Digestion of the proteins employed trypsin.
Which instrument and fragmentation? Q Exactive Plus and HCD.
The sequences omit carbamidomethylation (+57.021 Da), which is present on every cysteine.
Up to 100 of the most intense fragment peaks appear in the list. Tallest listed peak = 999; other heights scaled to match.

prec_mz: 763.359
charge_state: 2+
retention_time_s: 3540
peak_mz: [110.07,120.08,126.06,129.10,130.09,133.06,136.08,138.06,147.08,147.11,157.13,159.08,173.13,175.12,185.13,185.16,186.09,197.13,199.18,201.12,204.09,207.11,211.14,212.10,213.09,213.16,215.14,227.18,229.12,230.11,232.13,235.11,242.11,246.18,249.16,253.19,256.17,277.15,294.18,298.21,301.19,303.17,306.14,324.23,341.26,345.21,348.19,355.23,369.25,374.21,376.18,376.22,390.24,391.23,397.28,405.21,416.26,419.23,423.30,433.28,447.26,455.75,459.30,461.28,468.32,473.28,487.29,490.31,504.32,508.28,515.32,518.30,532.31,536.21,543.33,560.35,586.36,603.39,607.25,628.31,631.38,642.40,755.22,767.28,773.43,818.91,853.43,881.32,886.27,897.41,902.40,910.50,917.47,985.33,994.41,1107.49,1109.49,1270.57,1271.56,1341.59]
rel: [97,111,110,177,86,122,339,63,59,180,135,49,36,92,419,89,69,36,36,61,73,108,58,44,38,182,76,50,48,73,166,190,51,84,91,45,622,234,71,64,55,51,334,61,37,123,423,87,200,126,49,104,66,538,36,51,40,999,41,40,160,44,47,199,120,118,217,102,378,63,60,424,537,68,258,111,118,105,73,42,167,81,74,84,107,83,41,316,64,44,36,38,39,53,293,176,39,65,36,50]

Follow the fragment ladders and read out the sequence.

The precursor is at m/z 763.359, its charge is 2+, and its neutral mass is 1524.703 Da.

y series (read from the C-terminus; start 19.018, water plus a proton):
y1 147.11: +128.09 = K
y3 376.18: +229.07 = a gap that could be D + N
y4 536.21: +160.03 = C(+57.02)
y5 607.25: +71.04 = A
y6 767.28: +160.03 = C(+57.02)
y7 881.32: +114.04 = N
y8 994.41: +113.09 = L/I
y9 1107.49: +113.08 = L/I
y11 1341.59: +234.10 = a gap that could be A + Y, or F + S, or H + P
Last y ion to MH+: 184.12 = a gap that could be A + L/I

For the b series, read from the N-terminus and start from a proton (1.007):
b2 185.13: +184.12 = a gap that could be A + L/I
b3 256.17: +71.04 = A
b4 419.23: +163.06 = Y
b5 532.31: +113.08 = L/I

Putting the steps together: [gap 184.12]AYLLNCAC[gap 229.07]K. This is not a full sequence. L = Leu or Ile.

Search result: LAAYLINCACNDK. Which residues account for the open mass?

- LA: calculated 184.121, observed 184.12
- ND: calculated 229.070, observed 229.07
The whole peptide comes to 1524.706 Da, against 1524.703 measured.

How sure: very strong, 99%
Fragment ions:
y1-18 129.10
y1-17 130.09
Imm-Y 136.08
y1 147.11
a2 157.13
b2 185.13
b3 256.17
internal-AAY 306.14
internal-AYL 348.19
y3 376.18
internal-YLI 390.24
a4 391.23
b4 419.23
internal-AYLI 461.28
a5 504.32
b5 532.31
y4 536.21
y5 607.25
y6 767.28
y7 881.32
y8 994.41
y9 1107.49
y11 1341.59